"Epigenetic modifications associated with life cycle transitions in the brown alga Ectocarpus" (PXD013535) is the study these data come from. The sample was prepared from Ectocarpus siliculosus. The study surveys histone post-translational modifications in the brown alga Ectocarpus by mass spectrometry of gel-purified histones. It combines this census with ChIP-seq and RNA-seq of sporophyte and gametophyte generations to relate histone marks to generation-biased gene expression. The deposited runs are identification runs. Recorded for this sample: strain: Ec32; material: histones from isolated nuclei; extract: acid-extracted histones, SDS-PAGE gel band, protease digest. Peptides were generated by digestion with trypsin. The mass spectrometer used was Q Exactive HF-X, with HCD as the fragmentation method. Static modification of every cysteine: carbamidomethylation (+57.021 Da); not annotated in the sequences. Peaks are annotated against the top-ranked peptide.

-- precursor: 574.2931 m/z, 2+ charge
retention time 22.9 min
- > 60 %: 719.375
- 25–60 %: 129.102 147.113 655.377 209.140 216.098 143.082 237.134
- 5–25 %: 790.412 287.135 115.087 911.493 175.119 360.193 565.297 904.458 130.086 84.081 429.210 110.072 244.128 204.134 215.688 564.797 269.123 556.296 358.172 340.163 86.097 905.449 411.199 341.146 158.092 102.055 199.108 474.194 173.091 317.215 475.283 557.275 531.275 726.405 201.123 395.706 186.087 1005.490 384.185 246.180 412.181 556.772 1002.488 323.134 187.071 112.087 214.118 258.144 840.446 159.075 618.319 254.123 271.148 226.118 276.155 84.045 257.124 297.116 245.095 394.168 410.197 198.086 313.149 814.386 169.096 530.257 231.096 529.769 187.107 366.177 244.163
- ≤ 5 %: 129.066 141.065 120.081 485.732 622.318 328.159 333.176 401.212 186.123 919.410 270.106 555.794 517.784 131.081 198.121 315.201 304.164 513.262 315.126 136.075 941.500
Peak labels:
y7: 719.375
y1-H2O: 129.102
y1: 147.113
y7-CH4SO: 655.377
b2: 143.082
y8: 790.412
int. ATN: 287.135
a2: 115.087
y7²⁺: 360.193
p-H2O²⁺: 565.297
y9: 904.458
y1-NH3: 130.086
Imm-K-NH3: 84.081
b5: 429.210
b3: 244.128
int. ATN-H2O: 269.123
b4: 358.172
b4-H2O: 340.163
b5-H2O: 411.199
b4-NH3: 341.146
y3: 317.215
y5: 475.283
y8²⁺: 395.706
y10: 1005.490
int. TNAP: 384.185
y2: 246.180
b5-NH3: 412.181
b3-H2O: 226.118
y11-NH3²⁺: 530.257
y11-H2O²⁺: 529.769
y6: 622.318
a5: 401.212
y10-CH4SO: 941.500
Peptide: AATNAPM[Oxidation]SAAVK
Conf.: 99%
Molecular formula: C47H82N14O17S | Error: +1.2 ppm | Bonds covered: 9 of 11 | Source protein: MRPL25 domain-containing protein (Esi_0058_0050, D7G4S4) | Protein's organism: Ectocarpus siliculosus | Residues the ladder does not order: S8-A9